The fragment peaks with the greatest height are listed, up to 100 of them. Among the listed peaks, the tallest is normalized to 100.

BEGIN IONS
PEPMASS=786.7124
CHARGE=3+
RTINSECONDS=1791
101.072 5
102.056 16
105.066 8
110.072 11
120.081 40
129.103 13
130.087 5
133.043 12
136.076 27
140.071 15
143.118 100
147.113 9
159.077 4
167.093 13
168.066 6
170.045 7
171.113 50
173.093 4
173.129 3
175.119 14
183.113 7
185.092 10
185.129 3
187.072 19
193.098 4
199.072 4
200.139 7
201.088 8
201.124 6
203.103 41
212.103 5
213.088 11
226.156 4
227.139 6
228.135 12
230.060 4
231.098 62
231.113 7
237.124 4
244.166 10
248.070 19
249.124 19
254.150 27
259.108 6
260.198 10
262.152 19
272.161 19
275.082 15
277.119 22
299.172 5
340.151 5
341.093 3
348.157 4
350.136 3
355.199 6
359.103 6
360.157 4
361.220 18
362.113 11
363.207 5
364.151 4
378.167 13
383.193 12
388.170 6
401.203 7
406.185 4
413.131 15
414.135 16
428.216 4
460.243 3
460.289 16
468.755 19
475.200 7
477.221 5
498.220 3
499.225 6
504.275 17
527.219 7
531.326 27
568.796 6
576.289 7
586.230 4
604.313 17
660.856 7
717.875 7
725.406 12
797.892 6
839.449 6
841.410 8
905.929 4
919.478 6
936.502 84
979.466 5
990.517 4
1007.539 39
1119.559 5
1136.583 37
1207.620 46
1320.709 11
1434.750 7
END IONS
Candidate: AVTEFESC[Carbamidomethyl]NLAEAPNH[Carbamidomethyl]AVVSR [high]
Modified residues: carbamidomethylation on C8 and carbamidomethylation on H16
Elemental formula: C99H156N30O35S
Monoisotopic mass: 2357.1070 Da
Error: +3.5 ppm
Intensity explained: 80%
Cleavages seen: 19 of 20
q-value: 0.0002
Observed mass: 2357.115 Da
Order not shown by the fragments: A1-V2
Annotation: 143.118 is a2, 936.502 is y8, 231.098 is TE internal, 171.113 is b2, 1207.620 is y11, 203.103 is TE-CO internal, 120.081 is Imm-F, 1007.539 is y9, 1136.583 is y10, 531.326 is y5, 254.150 is b3-H2O, 277.119 is EF internal, 248.070 is SC[Carbamidomethyl] internal, 262.152 is y2, 272.161 is b3, 249.124 is EF-CO internal, 468.755 is y8++, 361.220 is y3, 504.275 is y9++, 604.313 is y11++, 460.289 is y4, 102.056 is Imm-E, 275.082 is C[Carbamidomethyl]N internal, 175.119 is y1, 378.167 is TEF internal, 133.043 is Imm-C(cam), 383.193 is b4-H2O, 228.135 is NL internal, 725.406 is y6, 362.113 is SC[Carbamidomethyl]N internal, 110.072 is Imm-H, 213.088 is TE-H2O internal, 1320.709 is y12, 244.166 is a3, 201.088 is AE internal, 841.410 is y15++, 183.113 is VT-H2O internal, 1434.750 is y13, 475.200 is SC[Carbamidomethyl]NL internal, 717.875 is y13++, 576.289 is PNH[Carbamidomethyl]AV internal, 660.856 is y12++, 200.139 is NL-CO internal, 401.203 is b4, 839.449 is y7, 568.796 is y10++, 919.478 is y8-NH3, 797.892 is y14++, 259.108 is EF-H2O internal, 201.124 is VT internal, 212.103 is PN internal, 363.207 is y6++, 299.172 is NLA internal, 1119.559 is y10-NH3, 979.466 is y17++, 477.221 is APNH[Carbamidomethyl] internal, 360.157 is TEF-H2O internal, 173.093 is AE-CO internal, 428.216 is NLAE internal, 905.929 is y16++, 406.185 is PNH[Carbamidomethyl] internal, 230.060 is SC[Carbamidomethyl]-H2O internal, 990.517 is y9-NH3, 364.151 is FES internal, 185.129 is LA internal, 460.243 is y8-NH3++, 173.129 is VT-CO internal

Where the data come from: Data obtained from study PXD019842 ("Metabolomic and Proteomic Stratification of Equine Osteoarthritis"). Biological source: Equus caballus. Proteolytic enzyme: trypsin. The mass spectrometer was Q Exactive.